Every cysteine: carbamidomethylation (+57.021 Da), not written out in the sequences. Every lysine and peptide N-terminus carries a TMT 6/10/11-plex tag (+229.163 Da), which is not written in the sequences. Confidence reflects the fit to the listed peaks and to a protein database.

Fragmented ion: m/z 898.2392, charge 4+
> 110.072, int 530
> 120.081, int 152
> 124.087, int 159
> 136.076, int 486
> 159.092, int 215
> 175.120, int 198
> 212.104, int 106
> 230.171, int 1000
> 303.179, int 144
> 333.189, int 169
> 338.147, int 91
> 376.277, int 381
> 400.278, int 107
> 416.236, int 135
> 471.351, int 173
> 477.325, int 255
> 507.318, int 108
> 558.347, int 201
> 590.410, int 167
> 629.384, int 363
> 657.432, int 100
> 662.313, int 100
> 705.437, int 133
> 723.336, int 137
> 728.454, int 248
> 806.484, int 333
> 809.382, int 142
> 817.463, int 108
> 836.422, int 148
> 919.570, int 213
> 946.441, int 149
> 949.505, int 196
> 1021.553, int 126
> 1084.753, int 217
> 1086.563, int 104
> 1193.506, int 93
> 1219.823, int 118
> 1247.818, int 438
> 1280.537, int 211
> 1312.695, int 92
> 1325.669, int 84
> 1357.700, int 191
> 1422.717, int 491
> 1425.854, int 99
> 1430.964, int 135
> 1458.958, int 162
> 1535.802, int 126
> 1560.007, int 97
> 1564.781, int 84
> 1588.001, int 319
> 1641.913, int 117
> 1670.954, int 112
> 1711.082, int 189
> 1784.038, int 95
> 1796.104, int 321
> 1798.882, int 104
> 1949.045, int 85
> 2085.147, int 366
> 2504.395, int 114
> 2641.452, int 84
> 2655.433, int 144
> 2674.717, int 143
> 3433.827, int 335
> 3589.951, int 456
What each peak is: 376.277 y1, 507.318 y2, 806.484 y4, 1641.913 y9, 2504.395 y15, 2641.452 y16, 416.236 b2, 723.336 b4, 836.422 b5, 949.505 b6, 1086.563 b7, 1949.045 b13, 2655.433 b17, 3589.951 precursor, 629.384 GKVD internal, 110.072 imm(H), 120.081 imm(F), 136.076 imm(Y), 159.092 imm(W), 230.171 whole tag
Peptide: ADFCIIHYAGKVDYKADEWLMK (high, 90%)
Theoretical neutral mass: 3588.9284 Da | Error: -0.2 ppm | Explained intensity: 41% | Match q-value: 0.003 | Measured neutral mass: 3588.928 Da | Stretches of unproven order: A1-D2, F3-C4, Y8-D13, Y14-D17, W19-L20

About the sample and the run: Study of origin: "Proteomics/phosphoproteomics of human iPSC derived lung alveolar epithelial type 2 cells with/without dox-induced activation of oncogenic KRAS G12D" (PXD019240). Material from Homo sapiens was analysed. Tryptic digestion, TMT 10-plex labelling of eight samples, pooling, basic reversed-phase HPLC into 12 fractions; each fraction analysed directly for proteome and after phosphopeptide enrichment; HCD on Q Exactive HF-X; MaxQuant/Andromeda peak lists. Experimental condition: strain: iPSC line with NKX2-1 GFP and SFTPC tdTomato reporters; material: iPSC-derived alveolar epithelial type 2 cells; genotype: doxycycline-inducible KRAS G12D in AAVS1; extract: whole proteome; tmt mix: doxycycline vs vehicle. Enzymatic digestion was performed using trypsin. The mass spectrometer used for acquisition was Q Exactive HF-X. Fragment m/z values are singly charged equivalents where a charge could be assigned, and as recorded otherwise.